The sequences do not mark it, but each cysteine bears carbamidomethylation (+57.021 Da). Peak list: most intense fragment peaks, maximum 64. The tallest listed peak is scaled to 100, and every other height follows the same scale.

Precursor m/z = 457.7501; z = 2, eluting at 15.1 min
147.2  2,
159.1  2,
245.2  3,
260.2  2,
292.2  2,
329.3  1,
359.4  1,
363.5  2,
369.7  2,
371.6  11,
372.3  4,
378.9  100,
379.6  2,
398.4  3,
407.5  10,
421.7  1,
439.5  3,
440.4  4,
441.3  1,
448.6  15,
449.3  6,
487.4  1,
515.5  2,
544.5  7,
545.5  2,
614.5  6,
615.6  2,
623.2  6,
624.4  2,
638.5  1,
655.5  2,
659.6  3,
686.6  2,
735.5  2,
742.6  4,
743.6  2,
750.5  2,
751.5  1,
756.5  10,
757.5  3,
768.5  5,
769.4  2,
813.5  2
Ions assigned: 260.2 = y2 +IK, 544.5 = y5 +GQV, 659.6 = y6 +D, 756.5 = y7 +P, 378.9 = y7++, 407.5 = y8++ +G, 768.5 = b8, 448.6 = prec-H2O++, 545.5 = y5 13C, 757.5 = y7 13C, 769.4 = b8 13C
Leading candidate: TGPDGQVIK
Posterior probability: 0.99
Alternative assignments: -
Modified residues: none | Chemical formula: C39H67N11O14 | Calculated monoisotopic mass: 913.4869 Da | Error: -1.4 ppm | Protein match: Succinate--CoA ligase [ADP-forming] subunit beta (sucC, P80886) | Termini: one end was not made by the enzyme | Residues whose order the peaks leave open: G5-V7

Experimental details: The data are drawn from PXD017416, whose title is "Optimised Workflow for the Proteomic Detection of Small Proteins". The biological material was derived from Bacillus subtilis subsp. subtilis str. 168. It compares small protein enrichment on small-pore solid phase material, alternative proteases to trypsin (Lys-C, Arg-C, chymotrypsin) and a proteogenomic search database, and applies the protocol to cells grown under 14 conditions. Experimental condition: strain: 168 trp+; material: cells (intracellular proteins); extract: Arg-C digest; method: LTQ Orbitrap Elite, CID. Digest: trypsin. Fragmentation technique: CID. Expect fragment mass errors of up to 0.5 m/z.